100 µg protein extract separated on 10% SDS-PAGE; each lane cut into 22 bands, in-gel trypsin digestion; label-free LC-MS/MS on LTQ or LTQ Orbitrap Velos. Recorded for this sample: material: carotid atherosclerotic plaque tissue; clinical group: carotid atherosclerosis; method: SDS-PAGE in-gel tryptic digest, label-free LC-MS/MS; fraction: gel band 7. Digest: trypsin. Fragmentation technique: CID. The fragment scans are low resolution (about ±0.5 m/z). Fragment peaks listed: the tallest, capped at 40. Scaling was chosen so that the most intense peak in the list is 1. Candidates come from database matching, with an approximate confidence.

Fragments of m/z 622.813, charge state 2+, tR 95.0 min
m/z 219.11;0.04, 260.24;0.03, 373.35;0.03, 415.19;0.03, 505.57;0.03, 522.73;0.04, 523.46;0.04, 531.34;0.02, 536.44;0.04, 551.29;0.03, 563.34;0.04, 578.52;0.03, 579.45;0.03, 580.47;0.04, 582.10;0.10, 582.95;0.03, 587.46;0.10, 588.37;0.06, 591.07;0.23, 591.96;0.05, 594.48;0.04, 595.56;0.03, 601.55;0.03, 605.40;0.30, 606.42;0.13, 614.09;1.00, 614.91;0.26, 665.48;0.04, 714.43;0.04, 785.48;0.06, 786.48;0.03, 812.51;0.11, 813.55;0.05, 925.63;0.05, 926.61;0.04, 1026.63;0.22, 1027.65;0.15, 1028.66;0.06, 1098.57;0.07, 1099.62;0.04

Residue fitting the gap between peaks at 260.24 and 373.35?
They sit 113.11 apart, and that matches leucine or isoleucine (L/I) (residue mass 113.08).

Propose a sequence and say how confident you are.
AM[+15.9949]TLM[+15.9949]EYLIK
Posterior probability: 99%

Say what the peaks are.
219.11 (b2), 260.24 (y2), 373.35 (y3), 415.19 (b4-H2O), 536.44 (y4), 563.34 (b5-NH3), 580.47 (b5), 587.46 (y9(2+)), 614.09 (precursor-H2O(2+)), 665.48 (y5), 812.51 (y6), 813.55 (y6 M+1), 925.63 (y7), 1026.63 (y8), 1027.65 (y8 M+1), 1098.57 (b9), 1099.62 (b9 M+1)

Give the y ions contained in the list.
y2, y3, y4, y5, y6, y7, y8 and y9.

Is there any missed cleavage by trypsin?
It has none.

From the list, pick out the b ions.
b2, b5 and b9.